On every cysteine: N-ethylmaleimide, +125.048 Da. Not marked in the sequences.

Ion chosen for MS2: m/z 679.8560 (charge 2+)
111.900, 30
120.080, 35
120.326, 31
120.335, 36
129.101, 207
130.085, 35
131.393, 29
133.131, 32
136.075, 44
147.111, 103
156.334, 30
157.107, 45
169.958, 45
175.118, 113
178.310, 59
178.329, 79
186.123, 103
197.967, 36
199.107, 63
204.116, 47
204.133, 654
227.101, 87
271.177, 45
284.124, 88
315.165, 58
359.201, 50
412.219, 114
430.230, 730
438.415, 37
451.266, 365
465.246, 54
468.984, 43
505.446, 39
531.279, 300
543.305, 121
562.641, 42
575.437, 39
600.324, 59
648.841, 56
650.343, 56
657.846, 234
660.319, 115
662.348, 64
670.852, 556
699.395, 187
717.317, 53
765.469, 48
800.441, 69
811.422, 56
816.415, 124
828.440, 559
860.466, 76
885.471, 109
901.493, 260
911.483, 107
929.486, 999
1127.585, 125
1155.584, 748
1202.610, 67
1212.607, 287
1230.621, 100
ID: RTWVGVETPEGK (firm, 99%)
PTMs: none
Molecular formula: C60H95N17O19
Intensity explained: 77%
Bonds covered: 8 of 11
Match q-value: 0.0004
Observed mass: 1357.697 Da
Stretches of unproven order: T2-V4, P9-E10
Assignments:
| m/z | ion |
|---|---|
| 929.49 | b8 |
| 1155.58 | b10 |
| 430.23 | y4 |
| 204.13 | y2 |
| 828.44 | b7 |
| 670.85 | p-H2O^2 |
| 531.28 | y5 |
| 1212.61 | b11 |
| 901.49 | a8 |
| 129.10 | y1-H2O |
| 699.40 | b6 |
| 1127.59 | a10 |
| 816.42 | y8 |
| 543.31 | b4 |
| 660.32 | y6 |
| 412.22 | y4-H2O |
| 911.48 | b8-H2O |
| 147.11 | y1 |
| 186.12 | y2-H2O |
| 284.12 | int PEG |
| 227.10 | int PE |
| 800.44 | a7 |
| 1202.61 | y11 |
| 199.11 | int TP |
| 600.32 | b5 |
| 315.17 | y3-H2O |
| 811.42 | b7-NH3 |
| 465.25 | b8^2 |
| 130.09 | y1-NH3 |

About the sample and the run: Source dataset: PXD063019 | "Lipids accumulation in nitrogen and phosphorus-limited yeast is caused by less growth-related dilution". The study's record names Yarrowia lipolytica and Rhodotorula toruloides. Sample conditions: strain: IFO0880; material: cells; method: label-free data-dependent acquisition, Orbitrap Fusion Lumos. Digestion of the proteins employed trypsin. The data were collected using HCD fragmentation.